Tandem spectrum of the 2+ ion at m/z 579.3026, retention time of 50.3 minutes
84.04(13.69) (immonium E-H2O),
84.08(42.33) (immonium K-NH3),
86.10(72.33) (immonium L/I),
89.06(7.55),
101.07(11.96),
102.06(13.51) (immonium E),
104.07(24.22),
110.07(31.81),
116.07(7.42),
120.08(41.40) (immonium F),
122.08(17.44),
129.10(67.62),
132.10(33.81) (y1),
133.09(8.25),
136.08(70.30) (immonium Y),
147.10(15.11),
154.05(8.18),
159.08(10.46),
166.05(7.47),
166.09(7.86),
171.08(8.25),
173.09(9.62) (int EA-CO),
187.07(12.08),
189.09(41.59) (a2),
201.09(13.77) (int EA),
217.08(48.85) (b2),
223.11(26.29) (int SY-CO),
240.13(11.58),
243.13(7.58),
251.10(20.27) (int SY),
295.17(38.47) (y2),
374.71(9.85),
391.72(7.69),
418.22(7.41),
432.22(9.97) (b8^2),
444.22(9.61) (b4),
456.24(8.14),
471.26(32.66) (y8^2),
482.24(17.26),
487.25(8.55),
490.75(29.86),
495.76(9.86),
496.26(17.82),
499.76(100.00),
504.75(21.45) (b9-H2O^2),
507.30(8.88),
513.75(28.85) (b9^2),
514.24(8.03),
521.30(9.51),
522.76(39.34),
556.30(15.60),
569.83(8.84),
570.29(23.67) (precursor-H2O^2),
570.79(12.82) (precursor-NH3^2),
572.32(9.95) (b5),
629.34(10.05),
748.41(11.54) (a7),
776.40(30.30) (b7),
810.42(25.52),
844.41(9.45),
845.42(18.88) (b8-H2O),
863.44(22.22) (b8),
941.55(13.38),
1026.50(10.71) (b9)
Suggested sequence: SEARKGFSYL, probability 0.99
Explained intensity: 54%; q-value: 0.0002; From protein: Cytochrome b-c1 complex subunit Rieske, mitochondrial (UQCRFS1, P47985); Position in protein: 107-116; Protein's organism: Homo sapiens; Observed mass: 1156.591 Da; Residues whose order the peaks leave open: S1-E2, A3-R4, G6-F7

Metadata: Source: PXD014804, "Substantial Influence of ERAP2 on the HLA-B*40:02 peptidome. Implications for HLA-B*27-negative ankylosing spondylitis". The sample analysed here came from Homo sapiens. The sample: strain: HMy2.C1R transfected with HLA-B*40:02; material: B lymphoblastoid cells; extract: HLA class I-bound peptides (W6/32 immunoaffinity, acid elution). Enzyme: none (no digestion step). Acquisition details: instrument Q Exactive, fragmentation HCD.